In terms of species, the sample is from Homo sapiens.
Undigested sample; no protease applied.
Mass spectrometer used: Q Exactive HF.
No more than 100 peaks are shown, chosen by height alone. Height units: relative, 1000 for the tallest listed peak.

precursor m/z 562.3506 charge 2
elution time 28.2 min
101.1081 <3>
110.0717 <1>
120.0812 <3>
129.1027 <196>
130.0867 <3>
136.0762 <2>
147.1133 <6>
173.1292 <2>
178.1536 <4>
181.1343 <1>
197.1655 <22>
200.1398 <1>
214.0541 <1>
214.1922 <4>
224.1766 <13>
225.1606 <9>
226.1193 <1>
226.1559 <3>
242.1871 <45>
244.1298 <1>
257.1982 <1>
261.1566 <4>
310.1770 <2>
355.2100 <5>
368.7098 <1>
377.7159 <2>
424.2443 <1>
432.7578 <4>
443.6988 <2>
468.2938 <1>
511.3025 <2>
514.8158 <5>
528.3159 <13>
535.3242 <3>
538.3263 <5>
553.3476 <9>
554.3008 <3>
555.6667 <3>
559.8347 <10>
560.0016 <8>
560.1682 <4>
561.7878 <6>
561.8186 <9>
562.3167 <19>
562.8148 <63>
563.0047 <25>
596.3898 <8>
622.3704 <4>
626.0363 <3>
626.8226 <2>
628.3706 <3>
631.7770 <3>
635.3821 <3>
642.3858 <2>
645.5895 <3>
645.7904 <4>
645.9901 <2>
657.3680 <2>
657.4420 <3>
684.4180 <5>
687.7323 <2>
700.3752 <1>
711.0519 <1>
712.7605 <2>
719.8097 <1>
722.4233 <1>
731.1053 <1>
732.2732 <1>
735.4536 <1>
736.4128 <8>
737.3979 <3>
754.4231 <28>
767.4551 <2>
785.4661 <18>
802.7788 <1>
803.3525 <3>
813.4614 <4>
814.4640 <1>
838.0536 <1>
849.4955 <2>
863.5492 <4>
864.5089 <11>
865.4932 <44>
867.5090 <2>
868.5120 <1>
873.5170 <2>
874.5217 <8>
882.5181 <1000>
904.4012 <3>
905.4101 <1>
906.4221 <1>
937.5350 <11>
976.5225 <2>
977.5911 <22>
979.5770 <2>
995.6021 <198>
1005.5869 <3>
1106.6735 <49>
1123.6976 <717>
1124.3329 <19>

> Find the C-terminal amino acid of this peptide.
Lysine, symbol K.

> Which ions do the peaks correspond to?
a1 = 101.1081 | y1-H2O = 129.1027 | y1-NH3 = 130.0867 | y1 = 147.1133 | a2 = 214.1922 | b2-H2O = 224.1766 | b2-NH3 = 225.1606 | b2 = 242.1871 | y2-NH3 = 244.1298 | y2 = 261.1566 | PTR internal = 355.2100 | y8-H2O++ = 432.7578 | LPTR internal = 468.2938 | y5 = 528.3159 | prec-H2O++ = 553.3476 | b5 = 596.3898 | PTRPGL internal = 622.3704 | y6 = 684.4180 | y7-H2O = 767.4551 | y7 = 785.4661 | b8 = 863.5492 | y8-H2O = 864.5089 | y8-NH3 = 865.4932 | y8 = 882.5181 | b9 = 977.5911 | y9 = 995.6021 | prec = 1123.6976

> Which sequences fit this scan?
KLPTRPGLNK
ID confidence: 99%
Runners-up: none

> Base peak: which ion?
You are looking at y8 at m/z 882.5181, which corresponds to the last 8 residues (PTRPGLNK), charge 1+.